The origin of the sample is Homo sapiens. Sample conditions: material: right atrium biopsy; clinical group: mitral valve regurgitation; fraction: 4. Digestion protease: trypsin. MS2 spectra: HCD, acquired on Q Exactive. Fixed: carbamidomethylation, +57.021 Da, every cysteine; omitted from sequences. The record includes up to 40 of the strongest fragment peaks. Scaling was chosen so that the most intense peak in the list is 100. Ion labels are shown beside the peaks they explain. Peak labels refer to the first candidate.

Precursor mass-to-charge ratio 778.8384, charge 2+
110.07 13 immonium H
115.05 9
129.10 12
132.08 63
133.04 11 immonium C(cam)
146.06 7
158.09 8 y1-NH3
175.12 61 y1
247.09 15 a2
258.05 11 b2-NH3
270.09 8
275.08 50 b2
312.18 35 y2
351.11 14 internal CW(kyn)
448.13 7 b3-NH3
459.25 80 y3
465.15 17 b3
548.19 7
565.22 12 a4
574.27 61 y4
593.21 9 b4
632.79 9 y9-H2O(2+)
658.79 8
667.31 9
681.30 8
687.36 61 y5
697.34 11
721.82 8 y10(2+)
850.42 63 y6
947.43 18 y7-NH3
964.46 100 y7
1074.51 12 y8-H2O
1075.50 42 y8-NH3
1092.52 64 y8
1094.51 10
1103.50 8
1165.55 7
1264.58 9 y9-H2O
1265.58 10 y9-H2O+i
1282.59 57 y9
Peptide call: NCW(kyn)QNYLDFHR
Probability correct: 90%
Could also be: none close
Precursor error: -0.3 ppm; Share of listed intensity explained: 84%; Backbone bonds with an ion: 10 of 10; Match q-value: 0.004; Source protein: Cytochrome c oxidase subunit 6B1 (COX6B1, P14854); Position in protein: 29-39; Taxon: Homo sapiens; Precursor neutral mass: 1555.662 Da